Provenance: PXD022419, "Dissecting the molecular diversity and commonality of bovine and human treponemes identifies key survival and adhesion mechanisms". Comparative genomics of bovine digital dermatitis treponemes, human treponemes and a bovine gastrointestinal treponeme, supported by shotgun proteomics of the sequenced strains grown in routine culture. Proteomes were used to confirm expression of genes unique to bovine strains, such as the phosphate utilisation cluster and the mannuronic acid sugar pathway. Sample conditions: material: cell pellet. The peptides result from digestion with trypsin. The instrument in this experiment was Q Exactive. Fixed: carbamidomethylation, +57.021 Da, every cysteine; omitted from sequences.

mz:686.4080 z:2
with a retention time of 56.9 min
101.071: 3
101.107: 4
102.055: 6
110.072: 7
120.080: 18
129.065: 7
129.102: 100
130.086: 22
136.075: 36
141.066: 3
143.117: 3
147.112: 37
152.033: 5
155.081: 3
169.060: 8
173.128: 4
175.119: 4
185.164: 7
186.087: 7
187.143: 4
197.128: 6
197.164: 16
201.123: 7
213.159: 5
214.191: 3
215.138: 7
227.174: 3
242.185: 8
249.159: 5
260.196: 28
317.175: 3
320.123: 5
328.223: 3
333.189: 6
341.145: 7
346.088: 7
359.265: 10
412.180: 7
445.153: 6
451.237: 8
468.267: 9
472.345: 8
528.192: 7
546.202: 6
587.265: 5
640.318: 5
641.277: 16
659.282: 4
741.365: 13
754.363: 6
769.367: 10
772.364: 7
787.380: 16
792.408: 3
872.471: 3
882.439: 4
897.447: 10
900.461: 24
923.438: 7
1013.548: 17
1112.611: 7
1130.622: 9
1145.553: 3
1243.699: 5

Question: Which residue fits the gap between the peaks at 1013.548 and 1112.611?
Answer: The match is valine (V): gap 99.063, residue mass 99.068.

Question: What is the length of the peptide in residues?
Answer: 12 residues in total.

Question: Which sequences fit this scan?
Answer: KIDDDVTILVLK
ID confidence: 99%
Could also be: none

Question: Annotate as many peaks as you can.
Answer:
101.107	a1
129.102	y1-H2O
130.086	y1-NH3
147.112	y1
214.191	a2
242.185	b2
260.196	y2
328.223	int(TIL)
346.088	int(DDD)
359.265	y3
445.153	int(DDDV)
472.345	y4
587.265	b5
769.367	b7-H2O
787.380	b7
872.471	a8
900.461	b8
1013.548	b9
1112.611	b10
1130.622	y10
1243.699	y11

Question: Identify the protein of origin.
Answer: PPM-type phosphatase domain-containing protein (HMPREF9195_01703, A0AA87NQ92, Treponema medium), residues 695 to 706.

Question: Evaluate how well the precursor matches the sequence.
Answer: m/z (calc) = 686.4083; error = -0.5 ppm.

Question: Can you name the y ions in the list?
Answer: y1, y2, y3, y4, y10 and y11.